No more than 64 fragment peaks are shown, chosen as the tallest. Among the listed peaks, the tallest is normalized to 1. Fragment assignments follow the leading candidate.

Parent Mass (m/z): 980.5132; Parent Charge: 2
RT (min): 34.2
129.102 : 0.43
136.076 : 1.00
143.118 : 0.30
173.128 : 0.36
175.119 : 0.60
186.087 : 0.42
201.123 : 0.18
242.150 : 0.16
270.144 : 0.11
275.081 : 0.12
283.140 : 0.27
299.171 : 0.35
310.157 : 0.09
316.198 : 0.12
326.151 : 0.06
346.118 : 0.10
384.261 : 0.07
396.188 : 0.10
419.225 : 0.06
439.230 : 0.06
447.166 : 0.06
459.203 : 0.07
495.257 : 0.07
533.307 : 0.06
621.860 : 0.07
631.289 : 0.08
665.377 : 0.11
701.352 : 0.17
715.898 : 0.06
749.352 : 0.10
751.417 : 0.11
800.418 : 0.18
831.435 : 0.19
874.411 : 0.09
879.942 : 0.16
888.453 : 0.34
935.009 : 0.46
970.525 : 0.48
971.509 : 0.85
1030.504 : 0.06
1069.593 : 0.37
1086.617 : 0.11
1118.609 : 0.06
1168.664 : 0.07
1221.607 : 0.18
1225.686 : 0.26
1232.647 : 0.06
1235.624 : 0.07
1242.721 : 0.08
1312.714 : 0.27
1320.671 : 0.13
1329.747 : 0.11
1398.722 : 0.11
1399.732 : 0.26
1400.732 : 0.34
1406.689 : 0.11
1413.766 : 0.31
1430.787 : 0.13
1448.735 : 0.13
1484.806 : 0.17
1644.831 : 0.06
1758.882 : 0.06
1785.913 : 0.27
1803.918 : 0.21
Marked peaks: 175.12 [y1 +R] | 1086.62 [y9] | 1242.72 [y11 +GV] | 621.86 [y11^2+] | 1329.75 [y12 +S] | 665.38 [y12^2+] | 1430.79 [y13 +T] | 715.90 [y13^2+] | 751.42 [y14^2+ +A] | 831.44 [y15^2+ +C(cam)] | 888.45 [y16^2+ +N] | 299.17 [b3 +AIN] | 459.20 [b4 +C(cam)] | 631.29 [b6 +AT] | 874.41 [b9 +SGV] | 1030.50 [b11 +VG] | 1785.91 [b17] | 701.35 [y5-NH3] | 800.42 [y6-NH3] | 970.53 [y8-NH3] | 1069.59 [y9-NH3] | 1168.66 [y10-NH3] | 1225.69 [y11-NH3] | 1312.71 [y12-NH3] | 1413.77 [y13-NH3] | 1484.81 [y14-NH3] | 1644.83 [y15-NH3] | 1758.88 [y16-NH3] | 879.94 [y16-NH3^2+] | 971.51 [precursor-H2O^2+] | 275.08 [internal NC(cam)] | 346.12 [internal NC(cam)A] | 447.17 [internal NC(cam)AT]
Call: AINC(cam)ATSGVVGLVNC(cam)LRR
Chance of being right: 0.99
Chemical formula: C80H142N28O25S2
Calculated monoisotopic mass: 1959.0142 Da
Mass error: -1.2 ppm
Explained intensity: 51%
Bonds covered: 9 of 17
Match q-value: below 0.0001
Protein match: Fatty acid synthase (FASN, P49327)
Residues: 1445-1462
Organism: Homo sapiens
Neutral mass: 1959.012 Da
Order taken from the database: A1-I2, G8-V9, V10-G11, L12-R17

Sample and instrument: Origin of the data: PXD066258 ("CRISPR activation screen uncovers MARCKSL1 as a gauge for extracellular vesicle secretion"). Sample source (organism): Homo sapiens. The protein sample was treated with trypsin for digestion. Frag. method: HCD.